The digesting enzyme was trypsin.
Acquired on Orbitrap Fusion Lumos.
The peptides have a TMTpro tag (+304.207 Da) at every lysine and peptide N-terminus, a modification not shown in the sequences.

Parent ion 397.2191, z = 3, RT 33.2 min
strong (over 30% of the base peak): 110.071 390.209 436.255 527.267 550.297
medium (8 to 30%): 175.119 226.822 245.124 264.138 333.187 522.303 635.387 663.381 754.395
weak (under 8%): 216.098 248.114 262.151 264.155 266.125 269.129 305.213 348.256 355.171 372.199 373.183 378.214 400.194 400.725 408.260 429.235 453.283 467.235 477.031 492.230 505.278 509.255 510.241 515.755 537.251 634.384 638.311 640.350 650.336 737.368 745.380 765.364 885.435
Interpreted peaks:
y1 +R	175.12
y2 +S	262.15
y3 +A	333.19
y4 +G	390.21
y5 +H	527.27
y5^2	264.14
y6 +L	640.35
y7 +N	754.40
b1 +M	436.26
b2 +N	550.30
b3 +L	663.38
b4^2 +H	400.73
b5^2 +G	429.24
y2-NH3	245.12
y4-H2O	372.20
y4-NH3	373.18
y5-H2O	509.26
y5-NH3	510.24
y7-NH3	737.37
a1	408.26
a2	522.30
a3	635.39
int(GAS)	216.10
int(HGA)	266.13
immonium H	110.07
whole tag	305.21
Peptide candidates:
#1 MNLHGASR 99%
PTMs: only the fixed ones | Precursor error: -0.3 ppm | Cleavages seen: 7 of 7 | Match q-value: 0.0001 | Residues the ladder does not order: none